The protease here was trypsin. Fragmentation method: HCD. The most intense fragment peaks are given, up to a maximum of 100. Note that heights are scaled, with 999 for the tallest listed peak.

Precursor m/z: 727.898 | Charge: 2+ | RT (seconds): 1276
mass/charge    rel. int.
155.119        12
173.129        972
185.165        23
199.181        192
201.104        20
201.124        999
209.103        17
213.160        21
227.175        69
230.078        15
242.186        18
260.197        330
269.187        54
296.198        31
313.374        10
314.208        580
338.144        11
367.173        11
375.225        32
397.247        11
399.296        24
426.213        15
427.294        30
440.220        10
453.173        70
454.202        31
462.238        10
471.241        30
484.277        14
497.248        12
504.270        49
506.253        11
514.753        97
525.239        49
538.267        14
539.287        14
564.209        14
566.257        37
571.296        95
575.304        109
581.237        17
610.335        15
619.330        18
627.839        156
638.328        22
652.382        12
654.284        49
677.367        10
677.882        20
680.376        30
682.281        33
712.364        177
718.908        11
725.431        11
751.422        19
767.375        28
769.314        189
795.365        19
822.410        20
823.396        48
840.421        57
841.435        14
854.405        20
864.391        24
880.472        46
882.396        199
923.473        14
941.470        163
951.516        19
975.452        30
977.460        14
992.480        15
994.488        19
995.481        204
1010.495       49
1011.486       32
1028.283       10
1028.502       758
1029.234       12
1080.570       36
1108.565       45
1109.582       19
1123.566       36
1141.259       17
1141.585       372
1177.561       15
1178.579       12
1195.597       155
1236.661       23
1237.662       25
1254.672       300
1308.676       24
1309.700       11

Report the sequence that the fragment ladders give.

The neutral mass is 1453.781 Da for the 2+ precursor at m/z 727.898.

y ions: C-terminus first, starting mass water plus a proton (19.018):
y2 260.197: +241.179 = a mass that would fit K + L/I
y3 375.225: +115.028 = D
y4 504.270: +129.045 = E
y5 575.304: +71.034 = A
y6 712.364: +137.060 = H
y7 840.421: +128.057 = Q
y8 941.470: +101.049 = T
y9 1028.502: +87.032 = S
y10 1141.585: +113.083 = L/I
y11 1254.672: +113.087 = L/I
Last y ion to whole peptide (MH+): 200.12 = a mass that would fit L/I + S, or T + V

The b ladder begins at 1.007 (a proton) and is read from the N-terminus:
b2 201.124: +200.117 = a mass that would fit L/I + S, or T + V
b3 314.208: +113.084 = L/I
b4 427.294: +113.086 = L/I
b? 1080.570: +653.276 = a stretch that the mass alone does not identify
b? 1195.597: +115.027 = D
b? 1308.676: +113.079 = L/I
Beyond the last b ion, up to the whole peptide (MH+, less water): 128.10 = K

That gives <gap 200.117>LLSTQHAEDLK; these steps do not settle the rest. Any L could be I.

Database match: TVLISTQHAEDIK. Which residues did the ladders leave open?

- TV: calculated 200.116, observed 200.117
The peptide's calculated mass is 1453.778 Da.

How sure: 99%
What each peak is:
- a2, 173.129
- int. VL-CO, 185.165
- int. LI-CO, 199.181
- b2, 201.124
- int. HA, 209.103
- int. VL, 213.160
- int. LI, 227.175
- y2-H2O, 242.186
- y2, 260.197
- b3-H2O, 296.198
- b3, 314.208
- int. HAE, 338.144
- int. TQH, 367.173
- y3, 375.225
- a4, 399.296
- b4, 427.294
- int. HAED, 453.173
- int. STQH, 454.202
- y8-H2O^2, 462.238
- y8^2, 471.241
- y4, 504.270
- y9^2, 514.753
- y10^2, 571.296
- y5, 575.304
- y11-NH3^2, 619.330
- y11^2, 627.839
- y12^2, 677.367
- y6, 712.364
- y7-H2O, 822.410
- y7-NH3, 823.396
- y7, 840.421
- y8, 941.470
- y9-H2O, 1010.495
- y9, 1028.502
- b10, 1080.570
- y10-H2O, 1123.566
- y10, 1141.585
- b11-NH3, 1178.579
- b11, 1195.597
- y11-H2O, 1236.661
- y11-H2O iso1, 1237.662
- y11, 1254.672
- b12, 1308.676